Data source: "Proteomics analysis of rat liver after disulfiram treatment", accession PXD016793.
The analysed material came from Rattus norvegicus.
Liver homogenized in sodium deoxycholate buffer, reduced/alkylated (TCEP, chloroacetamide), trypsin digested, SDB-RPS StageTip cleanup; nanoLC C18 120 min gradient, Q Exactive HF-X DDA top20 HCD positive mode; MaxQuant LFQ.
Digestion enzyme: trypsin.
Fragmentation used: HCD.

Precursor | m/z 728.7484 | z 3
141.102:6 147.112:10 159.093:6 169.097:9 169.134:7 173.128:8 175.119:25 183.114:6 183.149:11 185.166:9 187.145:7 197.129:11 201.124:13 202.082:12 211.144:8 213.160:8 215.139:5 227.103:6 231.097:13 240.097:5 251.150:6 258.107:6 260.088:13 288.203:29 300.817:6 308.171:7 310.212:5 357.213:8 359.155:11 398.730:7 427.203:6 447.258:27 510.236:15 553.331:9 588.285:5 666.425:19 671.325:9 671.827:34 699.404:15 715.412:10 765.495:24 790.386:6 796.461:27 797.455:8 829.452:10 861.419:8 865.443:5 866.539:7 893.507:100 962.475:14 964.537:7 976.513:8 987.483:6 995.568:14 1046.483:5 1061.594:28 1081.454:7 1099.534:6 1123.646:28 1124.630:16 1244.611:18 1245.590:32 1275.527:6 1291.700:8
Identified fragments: 147.11 = y1 +K, 699.40 = y7, 796.46 = y8 +P, 398.73 = y8^2, 893.51 = y9 +P, 447.26 = y9^2, 964.54 = y10 +A, 1061.59 = y11 +P, 357.21 = b3 +KVE, 553.33 = b5 +PV, 666.43 = b6 +L, 765.50 = b7 +V, 866.54 = b8 +T, 995.57 = b9 +E, 1123.65 = b10 +Q, 1291.70 = b12 +PA, 211.14 = b2-NH3, 141.10 = internal PA-CO, 169.10 = internal PA, 169.13 = internal PV-CO, 173.13 = internal VT-CO, 183.11 = internal VT-H2O, 185.17 = internal VL-CO, 197.13 = internal PV, 201.12 = internal VT, 213.16 = internal VL, 227.10 = internal EP, 231.10 = internal TE, 240.10 = internal EQ-H2O, 258.11 = internal EQ, 310.21 = internal PVL, 359.16 = internal TEQ
Candidate peptides:
1) KVEPVLVTEQPAPPPEAAALK (0.99)
Mods: none | Mass error: +1.5 ppm | Share of listed intensity explained: 56% | Bond coverage: 12 of 20 | Protein match: Kinectin 1 (Ktn1, A0A8I6A4W2) | Location: 142-162 | Taxon: Rattus norvegicus | Observed mass: 2183.223 Da | Order not fixed by the main ion series: K1-E3, P4-V5, P15-L20